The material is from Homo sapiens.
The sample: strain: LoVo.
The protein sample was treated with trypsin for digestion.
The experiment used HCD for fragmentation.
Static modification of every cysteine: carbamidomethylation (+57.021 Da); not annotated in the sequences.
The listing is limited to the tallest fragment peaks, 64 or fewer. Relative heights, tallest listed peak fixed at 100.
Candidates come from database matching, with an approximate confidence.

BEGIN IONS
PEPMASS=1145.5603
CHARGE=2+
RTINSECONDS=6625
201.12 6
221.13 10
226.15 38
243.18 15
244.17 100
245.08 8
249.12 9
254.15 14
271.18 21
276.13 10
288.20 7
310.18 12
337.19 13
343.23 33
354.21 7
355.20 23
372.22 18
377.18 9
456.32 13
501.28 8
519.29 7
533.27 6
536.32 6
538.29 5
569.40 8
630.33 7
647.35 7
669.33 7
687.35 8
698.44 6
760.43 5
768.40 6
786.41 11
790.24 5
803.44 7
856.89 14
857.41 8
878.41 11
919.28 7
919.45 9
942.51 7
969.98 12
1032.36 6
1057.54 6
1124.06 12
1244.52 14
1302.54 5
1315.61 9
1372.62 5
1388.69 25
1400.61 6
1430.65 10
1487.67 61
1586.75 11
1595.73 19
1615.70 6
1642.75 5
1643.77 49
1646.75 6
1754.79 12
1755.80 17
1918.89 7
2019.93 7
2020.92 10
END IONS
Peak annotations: y2 +PK (244.17), y3 +V (343.23), y4 +I (456.32), y5 +I (569.40), y6 +E (698.44), y8 +ED (942.51), y9 +D (1057.54), y11 +EE (1315.61), y12 +D (1430.65), y13 +G (1487.67), y14 +V (1586.75), y15 +G (1643.77), y17 +FQ (1918.89), y18 +T (2019.93), b2 +[Carbamyl]-KV (271.18), b3 +T (372.22), b4 +F (519.29), b5 +Q (647.35), b7 +GV (803.44), y2-18 (226.15), y16-17 (1754.79), b2-17 (254.15), b3-18 (354.21), b3-17 (355.20), b4-18 (501.28), b5-17 (630.33), b6-17 (687.35), b7-17 (786.41), a2 (243.18), int VT (201.12), int TF-28 (221.13), int DE (245.08), int TF (249.12), int FQ (276.13), int TFQ (377.18), y16-17+i (1755.80), y18+i (2020.92)
Proposed sequence: [Carbamyl]-KVTFQGVGDEEDEDEIIVPK
Assignment confidence: 0.99
Other candidates: none close
Mods: carbamylation on the N-terminus
Calculated monoisotopic mass: 2289.1012 Da
Precursor mass error: +2.1 ppm
Matched intensity: 71%
Bonds covered: 15 of 19
From protein: CD2 antigen cytoplasmic tail-binding protein 2 (CD2BP2, O95400)
Species: Homo sapiens
Residues the ladder does not order: K1-V2, E13-D14, P19-K20